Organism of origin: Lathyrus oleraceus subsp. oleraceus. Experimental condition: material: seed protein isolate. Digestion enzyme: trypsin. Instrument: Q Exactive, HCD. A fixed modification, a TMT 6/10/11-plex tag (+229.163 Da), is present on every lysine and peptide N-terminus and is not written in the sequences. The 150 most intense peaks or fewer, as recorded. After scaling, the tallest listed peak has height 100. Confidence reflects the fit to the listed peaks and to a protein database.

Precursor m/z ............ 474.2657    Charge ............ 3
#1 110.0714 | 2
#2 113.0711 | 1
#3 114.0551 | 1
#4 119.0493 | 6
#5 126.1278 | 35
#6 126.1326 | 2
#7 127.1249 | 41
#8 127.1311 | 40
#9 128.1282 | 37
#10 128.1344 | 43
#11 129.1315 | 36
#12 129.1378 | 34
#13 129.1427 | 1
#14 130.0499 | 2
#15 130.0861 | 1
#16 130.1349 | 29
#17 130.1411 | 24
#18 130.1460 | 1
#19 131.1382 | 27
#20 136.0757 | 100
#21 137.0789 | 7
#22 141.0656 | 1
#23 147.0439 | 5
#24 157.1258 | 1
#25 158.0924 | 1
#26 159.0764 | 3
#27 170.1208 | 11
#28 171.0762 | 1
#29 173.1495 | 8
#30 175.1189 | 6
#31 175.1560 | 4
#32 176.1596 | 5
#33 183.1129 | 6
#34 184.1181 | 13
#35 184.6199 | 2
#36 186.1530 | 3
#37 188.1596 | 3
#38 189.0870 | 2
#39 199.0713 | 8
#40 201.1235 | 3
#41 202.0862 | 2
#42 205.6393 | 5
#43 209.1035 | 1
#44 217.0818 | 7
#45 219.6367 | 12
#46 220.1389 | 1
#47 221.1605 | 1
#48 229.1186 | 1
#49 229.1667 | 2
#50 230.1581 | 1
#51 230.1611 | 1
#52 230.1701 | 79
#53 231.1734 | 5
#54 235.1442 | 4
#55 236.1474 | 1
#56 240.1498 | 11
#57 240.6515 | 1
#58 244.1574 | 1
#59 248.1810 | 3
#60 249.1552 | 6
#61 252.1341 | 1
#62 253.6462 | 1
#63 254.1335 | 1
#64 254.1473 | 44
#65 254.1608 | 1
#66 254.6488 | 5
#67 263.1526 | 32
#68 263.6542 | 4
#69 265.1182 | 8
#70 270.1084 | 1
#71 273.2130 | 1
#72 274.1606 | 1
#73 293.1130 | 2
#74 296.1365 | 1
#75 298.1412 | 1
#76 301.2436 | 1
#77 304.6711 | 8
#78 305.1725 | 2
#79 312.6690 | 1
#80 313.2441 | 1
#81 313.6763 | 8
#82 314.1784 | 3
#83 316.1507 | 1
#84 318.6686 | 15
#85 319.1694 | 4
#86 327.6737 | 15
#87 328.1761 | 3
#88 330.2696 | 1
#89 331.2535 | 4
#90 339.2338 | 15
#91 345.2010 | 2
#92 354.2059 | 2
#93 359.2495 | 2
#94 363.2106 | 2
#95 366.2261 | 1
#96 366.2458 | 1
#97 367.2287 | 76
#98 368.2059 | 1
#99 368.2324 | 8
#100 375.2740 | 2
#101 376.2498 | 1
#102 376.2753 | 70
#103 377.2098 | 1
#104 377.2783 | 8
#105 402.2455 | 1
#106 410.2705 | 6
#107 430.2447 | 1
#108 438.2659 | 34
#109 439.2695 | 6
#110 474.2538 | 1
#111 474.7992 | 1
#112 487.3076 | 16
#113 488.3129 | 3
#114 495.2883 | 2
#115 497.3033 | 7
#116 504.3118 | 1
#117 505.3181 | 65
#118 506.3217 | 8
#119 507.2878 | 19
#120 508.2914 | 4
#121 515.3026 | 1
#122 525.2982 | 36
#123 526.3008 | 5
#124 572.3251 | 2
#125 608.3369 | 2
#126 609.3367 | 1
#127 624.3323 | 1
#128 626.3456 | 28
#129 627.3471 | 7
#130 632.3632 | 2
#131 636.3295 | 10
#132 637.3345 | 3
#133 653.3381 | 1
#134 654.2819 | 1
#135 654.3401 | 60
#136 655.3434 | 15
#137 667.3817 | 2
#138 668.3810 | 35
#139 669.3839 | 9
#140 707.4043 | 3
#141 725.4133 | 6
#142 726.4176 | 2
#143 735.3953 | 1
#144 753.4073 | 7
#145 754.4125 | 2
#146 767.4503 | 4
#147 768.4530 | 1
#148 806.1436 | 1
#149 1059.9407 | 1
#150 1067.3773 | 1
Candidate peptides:
1. HASEVYEK: confident, 99%
Modifications: only the fixed ones
Calculated monoisotopic mass: 1419.7764 Da
Measured neutral mass: 1419.775 Da
Residues whose order the peaks leave open: none
Identified fragments: 376.2753 y1 +K | 505.3181 y2 +E | 668.3810 y3 +Y | 767.4503 y4 +V | 367.2287 b1 +H | 184.1181 b1^2 | 438.2659 b2 +A | 219.6367 b2^2 | 525.2982 b3 +S | 263.1526 b3^2 | 654.3401 b4 +E | 327.6737 b4^2 | 753.4073 b5 +V | 377.2098 b5^2 | 359.2495 y1-NH3 | 487.3076 y2-H2O | 244.1574 y2-H2O^2 | 507.2878 b3-H2O | 254.1473 b3-H2O^2 | 636.3295 b4-H2O | 318.6686 b4-H2O^2 | 735.3953 b5-H2O | 368.2059 b5-H2O^2 | 339.2338 a1 | 410.2705 a2 | 497.3033 a3 | 626.3456 a4 | 725.4133 a5 | 141.0656 int AS-H2O | 159.0764 int AS | 189.0870 int SE-CO | 199.0713 int SE-H2O | 201.1235 int EV-CO | 217.0818 int SE | 229.1186 int EV | 265.1182 int YE-CO | 293.1130 int YE | 298.1412 int SEV-H2O | 316.1507 int SEV | 110.0714 H immonium | 136.0757 Y immonium | 230.1701 cleaved tag | 126.1278 reporter ion | 126.1326 reporter ion | 127.1249 reporter ion | 127.1311 reporter ion | 128.1282 reporter ion | 128.1344 reporter ion | 129.1315 reporter ion | 129.1378 reporter ion | 129.1427 reporter ion | 130.1349 reporter ion | 130.1411 reporter ion | 130.1460 reporter ion | 131.1382 reporter ion | 137.0789 Y immonium+i | 184.6199 b1^2+i | 220.1389 b2^2+i | 231.1734 cleaved tag+i | 254.6488 b3-H2O^2+i | 263.6542 b3^2+i | 319.1694 b4-H2O^2+i | 328.1761 b4^2+i | 368.2324 b1+i | 377.2783 y1+i | 439.2695 b2+i | 488.3129 y2-H2O+i | 506.3217 y2+i | 508.2914 b3-H2O+i | 526.3008 b3+i | 627.3471 a4+i | 637.3345 b4-H2O+i | 655.3434 b4+i | 669.3839 y3+i | 726.4176 a5+i | 754.4125 b5+i | 768.4530 y4+i